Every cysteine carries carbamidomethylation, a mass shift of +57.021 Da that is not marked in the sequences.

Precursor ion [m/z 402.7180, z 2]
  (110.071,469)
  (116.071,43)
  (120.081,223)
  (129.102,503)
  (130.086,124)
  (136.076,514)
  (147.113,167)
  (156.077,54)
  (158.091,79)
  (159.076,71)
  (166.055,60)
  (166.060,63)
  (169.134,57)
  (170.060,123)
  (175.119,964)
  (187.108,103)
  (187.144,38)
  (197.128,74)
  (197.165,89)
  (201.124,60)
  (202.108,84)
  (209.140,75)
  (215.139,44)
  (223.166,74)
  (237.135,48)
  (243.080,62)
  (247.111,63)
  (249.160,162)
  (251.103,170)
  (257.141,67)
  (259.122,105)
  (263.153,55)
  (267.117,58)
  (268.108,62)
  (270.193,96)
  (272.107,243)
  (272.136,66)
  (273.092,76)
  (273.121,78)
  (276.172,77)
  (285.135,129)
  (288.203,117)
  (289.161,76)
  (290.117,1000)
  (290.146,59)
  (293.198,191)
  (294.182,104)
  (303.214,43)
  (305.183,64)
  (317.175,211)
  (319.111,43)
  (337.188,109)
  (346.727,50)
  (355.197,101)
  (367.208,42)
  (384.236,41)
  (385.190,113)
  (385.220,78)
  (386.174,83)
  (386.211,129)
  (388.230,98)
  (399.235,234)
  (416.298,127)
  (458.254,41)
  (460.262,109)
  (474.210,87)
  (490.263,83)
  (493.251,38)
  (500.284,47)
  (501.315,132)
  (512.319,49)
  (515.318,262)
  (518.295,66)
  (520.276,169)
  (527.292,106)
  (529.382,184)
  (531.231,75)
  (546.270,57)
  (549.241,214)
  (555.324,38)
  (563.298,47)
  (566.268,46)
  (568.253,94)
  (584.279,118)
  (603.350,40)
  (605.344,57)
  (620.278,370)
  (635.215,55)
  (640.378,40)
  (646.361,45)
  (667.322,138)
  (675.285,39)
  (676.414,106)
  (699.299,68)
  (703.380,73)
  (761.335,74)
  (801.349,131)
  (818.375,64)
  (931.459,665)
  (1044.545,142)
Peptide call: TGMPIGTK (confidence 90%)
Modifications: none; Molecular formula: C34H61N9O11S; Mass error: +0.4 ppm; Neutral mass: 803.421 Da; Order not fixed by the main ion series: P4-I5, G6-T7
Marked peaks:
  290.117 b3
  129.102 y1-H2O
  515.318 y5
  272.107 b3-H2O
  147.113 y1
  249.160 y5-H2O^2
  130.086 y1-NH3
  703.380 y7
  159.076 b2
  305.183 y3
  201.124 y4-NH3^2
  646.361 y6

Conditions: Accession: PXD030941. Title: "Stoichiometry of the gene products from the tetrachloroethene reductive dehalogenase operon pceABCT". The proteins underwent trypsin digestion. Measured on Orbitrap Exploris 480.